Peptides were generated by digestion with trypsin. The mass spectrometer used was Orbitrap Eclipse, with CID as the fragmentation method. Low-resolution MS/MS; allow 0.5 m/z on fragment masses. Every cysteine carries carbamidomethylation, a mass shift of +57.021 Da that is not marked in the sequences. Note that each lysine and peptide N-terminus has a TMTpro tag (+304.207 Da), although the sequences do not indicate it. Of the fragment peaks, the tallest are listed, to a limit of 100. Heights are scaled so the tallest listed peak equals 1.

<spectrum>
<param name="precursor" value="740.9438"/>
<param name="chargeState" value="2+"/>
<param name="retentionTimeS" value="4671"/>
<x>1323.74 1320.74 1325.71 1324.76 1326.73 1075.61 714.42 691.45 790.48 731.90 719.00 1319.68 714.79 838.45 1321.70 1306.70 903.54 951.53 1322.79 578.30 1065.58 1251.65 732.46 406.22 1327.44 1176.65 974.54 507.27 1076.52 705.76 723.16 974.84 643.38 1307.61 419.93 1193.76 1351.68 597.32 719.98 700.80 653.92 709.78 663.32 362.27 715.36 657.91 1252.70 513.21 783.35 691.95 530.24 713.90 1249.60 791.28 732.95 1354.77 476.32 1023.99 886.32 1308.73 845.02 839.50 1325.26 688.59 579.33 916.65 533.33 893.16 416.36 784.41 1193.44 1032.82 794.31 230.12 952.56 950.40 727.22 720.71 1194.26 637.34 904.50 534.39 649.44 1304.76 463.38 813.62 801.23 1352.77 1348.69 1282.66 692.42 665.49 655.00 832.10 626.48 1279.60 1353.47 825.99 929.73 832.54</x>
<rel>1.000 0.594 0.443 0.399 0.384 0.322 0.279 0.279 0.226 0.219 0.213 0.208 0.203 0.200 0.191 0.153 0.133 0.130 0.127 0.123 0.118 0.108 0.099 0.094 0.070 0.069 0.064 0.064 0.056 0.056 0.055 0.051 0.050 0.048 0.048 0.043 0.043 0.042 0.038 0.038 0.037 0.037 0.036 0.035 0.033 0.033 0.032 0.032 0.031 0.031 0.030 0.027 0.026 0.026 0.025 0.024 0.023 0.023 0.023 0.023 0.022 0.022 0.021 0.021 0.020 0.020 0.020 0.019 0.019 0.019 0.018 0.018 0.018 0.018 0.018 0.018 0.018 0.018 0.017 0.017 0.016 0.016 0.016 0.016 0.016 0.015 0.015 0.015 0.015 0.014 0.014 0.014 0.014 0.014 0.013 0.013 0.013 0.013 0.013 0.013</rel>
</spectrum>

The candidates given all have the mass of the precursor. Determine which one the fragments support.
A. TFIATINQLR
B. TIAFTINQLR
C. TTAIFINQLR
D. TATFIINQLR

Selected: C, TTAIFINQLR. Matches among the b and y ions: 10 for A, 10 for B, 16 for C and 12 for D.

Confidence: very high, 99%
Peaks accounted for: 406.22 [b1]; 507.27 [b2]; 513.21 [y4-NH3]; 530.24 [y4]; 578.30 [b3]; 579.33 [b3 M+1]; 643.38 [y5]; 663.32 [a4]; 691.45 [b4]; 731.90 [precursor-H2O++]; 790.48 [y6]; 791.28 [y6 M+1]; 838.45 [b5]; 839.50 [b5 M+1]; 903.54 [y7]; 904.50 [y7 M+1]; 951.53 [b6]; 952.56 [b6 M+1]; 974.54 [y8]; 1065.58 [b7]; 1075.61 [y9]; 1076.52 [y9 M+1]; 1176.65 [b8-NH3]; 1193.76 [b8]; 1306.70 [b9]; 1307.61 [b9 M+1]